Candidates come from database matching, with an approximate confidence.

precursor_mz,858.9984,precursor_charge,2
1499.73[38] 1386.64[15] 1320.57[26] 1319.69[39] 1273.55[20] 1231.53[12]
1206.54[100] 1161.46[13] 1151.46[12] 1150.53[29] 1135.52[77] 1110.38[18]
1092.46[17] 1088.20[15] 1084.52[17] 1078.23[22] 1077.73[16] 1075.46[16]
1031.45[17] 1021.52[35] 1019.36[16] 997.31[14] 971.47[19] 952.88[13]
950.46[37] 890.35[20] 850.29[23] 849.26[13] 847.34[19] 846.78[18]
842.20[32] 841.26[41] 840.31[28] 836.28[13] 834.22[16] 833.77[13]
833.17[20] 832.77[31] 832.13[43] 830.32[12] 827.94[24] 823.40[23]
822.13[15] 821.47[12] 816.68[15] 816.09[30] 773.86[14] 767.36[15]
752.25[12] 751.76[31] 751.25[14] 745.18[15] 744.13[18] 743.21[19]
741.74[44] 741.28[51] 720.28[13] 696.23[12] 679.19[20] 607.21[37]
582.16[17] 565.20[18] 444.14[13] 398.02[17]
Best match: AVNILANAETIYLIAK
Assignment confidence: very high
Mods: none; Chemical formula: C79H133N19O23; Calculated monoisotopic mass: 1715.9822 Da; Explained intensity: 43%; Precursor neutral mass: 1715.982 Da
What each peak is:
1499.73[38] [b14] 1386.64[15] [b13] 1320.57[26] [y12 13C] 1319.69[39] [y12] 1273.55[20] [b12] 1231.53[12] [?]
1206.54[100] [y11] 1161.46[13] [?] 1151.46[12] [?] 1150.53[29] [?] 1135.52[77] [y10] 1110.38[18] [b11]
1092.46[17] [b11-H2O] 1088.20[15] [?] 1084.52[17] [?] 1078.23[22] [?] 1077.73[16] [?] 1075.46[16] [?]
1031.45[17] [?] 1021.52[35] [y9] 1019.36[16] [?] 997.31[14] [b10] 971.47[19] [?] 952.88[13] [?]
950.46[37] [y8] 890.35[20] [?] 850.29[23] [?] 849.26[13] [?] 847.34[19] [?] 846.78[18] [?]
842.20[32] [?] 841.26[41] [?] 840.31[28] [?] 836.28[13] [?] 834.22[16] [?] 833.77[13] [?]
833.17[20] [?] 832.77[31] [?] 832.13[43] [?] 830.32[12] [?] 827.94[24] [?] 823.40[23] [y15(2+)]
822.13[15] [?] 821.47[12] [y7] 816.68[15] [?] 816.09[30] [?] 773.86[14] [y14(2+)] 767.36[15] [b8]
752.25[12] [?] 751.76[31] [?] 751.25[14] [?] 745.18[15] [?] 744.13[18] [?] 743.21[19] [?]
741.74[44] [?] 741.28[51] [?] 720.28[13] [y6] 696.23[12] [b7] 679.19[20] [b7-NH3] 607.21[37] [y5]
582.16[17] [b6] 565.20[18] [b6-NH3] 444.14[13] [y4] 398.02[17] [b4]

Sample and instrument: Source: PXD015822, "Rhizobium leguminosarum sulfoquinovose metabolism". Sample organism: Rhizobium cf. leguminosarum. Digested with trypsin. Instrument: LTQ Orbitrap Elite; fragmentation: CID. Fragments were measured at unit resolution, so match them within 0.5 m/z.